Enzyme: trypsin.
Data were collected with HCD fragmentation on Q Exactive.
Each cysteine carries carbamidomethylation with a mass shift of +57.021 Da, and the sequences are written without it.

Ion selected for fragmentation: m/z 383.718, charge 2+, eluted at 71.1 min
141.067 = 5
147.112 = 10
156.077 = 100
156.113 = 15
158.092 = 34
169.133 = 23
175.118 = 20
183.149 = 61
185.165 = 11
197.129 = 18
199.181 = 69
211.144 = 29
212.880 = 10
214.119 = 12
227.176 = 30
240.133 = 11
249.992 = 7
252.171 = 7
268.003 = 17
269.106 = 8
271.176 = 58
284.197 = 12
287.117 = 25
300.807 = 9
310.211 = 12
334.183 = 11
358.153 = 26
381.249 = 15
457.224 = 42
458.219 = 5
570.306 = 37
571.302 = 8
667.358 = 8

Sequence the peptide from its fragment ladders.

The precursor m/z of 383.718 at charge 2+ translates to a neutral mass of 765.421 Da.

y-ion ladder, read starting at the C-terminus, from H2O plus a proton (19.018):
y1 156.077: +137.059 = H
y2 287.117: +131.040 = M
y3 358.153: +71.036 = A
y4 457.224: +99.071 = V
y5 570.306: +113.082 = L/I
y6 667.358: +97.052 = P
Whole peptide (MH+) minus the last y ion: 99.07 = V

b-ion ladder, read starting at the N-terminus, from a single proton (1.007):
b2 197.129: +196.122 = maybe P + V; order not shown
b3 310.211: +113.082 = L/I

The peptide that matches is VPLVAMH, with a calculated mass of 765.421 Da. These steps cannot tell L from I.

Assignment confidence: confident, 99%
Matched peaks: [(156.077, "y1"), (169.133, "a2"), (197.129, "b2"), (269.106, "y2-H2O"), (284.197, "internal LVA"), (287.117, "y2"), (310.211, "b3"), (334.183, "y6++"), (358.153, "y3"), (381.249, "internal PLVA"), (457.224, "y4"), (570.306, "y5"), (667.358, "y6")]